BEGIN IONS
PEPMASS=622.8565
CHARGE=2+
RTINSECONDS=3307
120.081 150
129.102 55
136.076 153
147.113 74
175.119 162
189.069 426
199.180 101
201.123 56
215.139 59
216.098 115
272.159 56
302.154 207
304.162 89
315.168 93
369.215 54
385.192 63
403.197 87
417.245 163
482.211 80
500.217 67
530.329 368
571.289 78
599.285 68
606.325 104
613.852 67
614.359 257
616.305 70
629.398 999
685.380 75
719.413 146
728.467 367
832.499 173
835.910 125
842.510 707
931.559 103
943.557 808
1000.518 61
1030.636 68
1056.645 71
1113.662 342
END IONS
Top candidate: MGLTNVVLLER [99%]
Monoisotopic mass: 1243.6958 Da
Bonds covered: 10 of 10
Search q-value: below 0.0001
Measured neutral mass: 1243.698 Da
Explained peaks: 175.119 y1, 189.069 b2, 215.139 LT internal, 216.098 TN internal, 272.159 GLT internal, 302.154 b3, 304.162 y2, 315.168 TNV internal, 385.192 b4-H2O, 403.197 b4, 417.245 y3, 500.217 b5-NH3, 530.329 y4, 599.285 b6-NH3, 613.852 prec-H2O 2+, 629.398 y5, 728.467 y6, 842.510 y7, 943.557 y8, 1056.645 y9, 1113.662 y10

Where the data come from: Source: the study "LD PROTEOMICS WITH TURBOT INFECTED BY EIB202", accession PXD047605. The origin of the sample is Scophthalmus maximus. Sample conditions: material: liver lipid droplets; time: 48 hours post-injection; treatment: PBS injection (control). Proteolysis: trypsin. These are HCD spectra acquired on Q Exactive HF.